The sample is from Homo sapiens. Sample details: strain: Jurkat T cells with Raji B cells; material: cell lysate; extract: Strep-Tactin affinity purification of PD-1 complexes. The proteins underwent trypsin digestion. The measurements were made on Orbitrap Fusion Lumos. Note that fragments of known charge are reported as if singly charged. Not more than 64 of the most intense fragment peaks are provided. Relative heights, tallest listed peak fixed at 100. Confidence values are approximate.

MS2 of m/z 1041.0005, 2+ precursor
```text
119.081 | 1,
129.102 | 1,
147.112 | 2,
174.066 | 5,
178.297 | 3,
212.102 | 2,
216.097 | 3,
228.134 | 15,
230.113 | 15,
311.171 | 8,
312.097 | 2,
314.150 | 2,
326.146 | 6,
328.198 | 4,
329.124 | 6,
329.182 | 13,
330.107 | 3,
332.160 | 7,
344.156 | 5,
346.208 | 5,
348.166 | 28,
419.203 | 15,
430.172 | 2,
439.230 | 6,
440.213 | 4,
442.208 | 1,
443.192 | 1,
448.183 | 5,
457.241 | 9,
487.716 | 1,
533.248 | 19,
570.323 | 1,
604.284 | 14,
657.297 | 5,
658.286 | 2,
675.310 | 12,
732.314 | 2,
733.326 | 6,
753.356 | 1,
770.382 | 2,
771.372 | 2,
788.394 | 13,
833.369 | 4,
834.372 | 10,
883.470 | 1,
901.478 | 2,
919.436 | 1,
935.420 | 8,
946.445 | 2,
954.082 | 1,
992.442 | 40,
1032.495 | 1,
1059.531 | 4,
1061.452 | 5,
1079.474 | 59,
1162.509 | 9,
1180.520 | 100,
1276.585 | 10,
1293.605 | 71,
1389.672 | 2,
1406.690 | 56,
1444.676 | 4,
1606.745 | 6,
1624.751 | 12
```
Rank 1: unknown
Neutral mass: 2079.986 Da